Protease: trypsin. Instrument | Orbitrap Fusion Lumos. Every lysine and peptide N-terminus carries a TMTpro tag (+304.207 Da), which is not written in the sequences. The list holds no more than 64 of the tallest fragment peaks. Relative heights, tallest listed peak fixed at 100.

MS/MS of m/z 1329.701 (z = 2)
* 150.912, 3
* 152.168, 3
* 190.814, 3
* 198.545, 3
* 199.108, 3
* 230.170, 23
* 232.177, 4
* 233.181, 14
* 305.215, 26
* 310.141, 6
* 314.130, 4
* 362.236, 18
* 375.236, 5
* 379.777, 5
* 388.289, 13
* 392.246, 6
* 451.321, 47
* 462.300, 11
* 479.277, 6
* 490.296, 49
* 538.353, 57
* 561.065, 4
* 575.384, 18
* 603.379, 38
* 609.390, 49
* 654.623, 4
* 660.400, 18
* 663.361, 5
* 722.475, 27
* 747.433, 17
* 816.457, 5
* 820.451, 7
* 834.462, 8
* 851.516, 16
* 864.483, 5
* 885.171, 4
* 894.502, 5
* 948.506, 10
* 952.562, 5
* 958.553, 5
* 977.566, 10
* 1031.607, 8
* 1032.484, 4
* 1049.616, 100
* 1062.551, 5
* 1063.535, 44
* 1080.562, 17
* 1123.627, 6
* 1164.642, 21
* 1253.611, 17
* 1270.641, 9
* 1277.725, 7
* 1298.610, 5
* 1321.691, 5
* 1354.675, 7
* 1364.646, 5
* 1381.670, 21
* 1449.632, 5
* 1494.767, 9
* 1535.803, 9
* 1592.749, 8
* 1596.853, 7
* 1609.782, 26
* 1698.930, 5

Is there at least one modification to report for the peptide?
Yes, the peptide carries oxidation to kynurenine on W9.

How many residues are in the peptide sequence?
19 residues.

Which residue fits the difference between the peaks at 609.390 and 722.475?
The residue matching the gap of 113.085 is leucine or isoleucine (L/I), residue mass 113.084.

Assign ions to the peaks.
| m/z | ion |
|---|---|
| 199.108 | internal-PT |
| 305.215 | tag ion |
| 362.236 | b1 |
| 451.321 | y1 |
| 462.300 | a2 |
| 490.296 | b2 |
| 538.353 | y2 |
| 575.384 | a3 |
| 603.379 | b3 |
| 609.390 | y3 |
| 660.400 | b4 |
| 722.475 | y4 |
| 747.433 | b5 |
| 816.457 | b6-H2O |
| 834.462 | b6 |
| 851.516 | y5 |
| 948.506 | b7 |
| 952.562 | y6 |
| 1031.607 | y7-H2O |
| 1049.616 | y7 |
| 1063.535 | b8 |
| 1164.642 | y8 |
| 1253.611 | b9 |
| 1277.725 | y9 |
| 1364.646 | b10-NH3 |
| 1381.670 | b10 |
| 1592.749 | b12-NH3 |
| 1609.782 | b12 |

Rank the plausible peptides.
GQLGSSNDW[Trp->Kynurenin]QLDPTELASK 90%

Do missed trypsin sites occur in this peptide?
Count: 0.